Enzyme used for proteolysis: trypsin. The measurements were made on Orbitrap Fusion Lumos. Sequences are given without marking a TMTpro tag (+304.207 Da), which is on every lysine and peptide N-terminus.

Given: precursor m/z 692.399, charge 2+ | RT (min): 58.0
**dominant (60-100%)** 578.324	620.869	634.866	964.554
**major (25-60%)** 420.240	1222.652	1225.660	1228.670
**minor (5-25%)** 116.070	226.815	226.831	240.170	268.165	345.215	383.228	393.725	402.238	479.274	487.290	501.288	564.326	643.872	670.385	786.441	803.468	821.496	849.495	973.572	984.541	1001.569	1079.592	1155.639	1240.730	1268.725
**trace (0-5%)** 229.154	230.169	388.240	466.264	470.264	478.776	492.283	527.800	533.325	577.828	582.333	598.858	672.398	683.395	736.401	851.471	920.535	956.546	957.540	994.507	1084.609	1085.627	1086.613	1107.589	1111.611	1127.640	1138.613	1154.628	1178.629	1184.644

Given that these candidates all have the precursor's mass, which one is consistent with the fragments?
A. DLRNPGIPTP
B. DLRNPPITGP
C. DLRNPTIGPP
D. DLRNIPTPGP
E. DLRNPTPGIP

E fits best. b and y ions matched to peaks: 10 for A, 8 for B, 11 for C, 8 for D and 14 for E.

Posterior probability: 0.99
Matched peaks:
mz,ion
964.554,y(9)
578.324,b(8)²⁺
634.866,b(9)²⁺
420.240,b(1)
501.288,b(6)²⁺
1240.730,a(9)
786.441,b(4)-NH3
1155.639,b(8)
116.070,y(1)
268.165,y(3)-H2O
1001.569,b(6)
1268.725,b(9)
383.228,y(4)
984.541,b(6)-NH3
973.572,a(6)
803.468,b(4)
672.398,b(3)-NH3
683.395,precursor-H2O²⁺
1138.613,b(8)-NH3
1127.640,a(8)
466.264,y(5)-H2O
533.325,b(2)
229.154,y(2)
851.471,y(8)
492.283,b(6)-H2O²⁺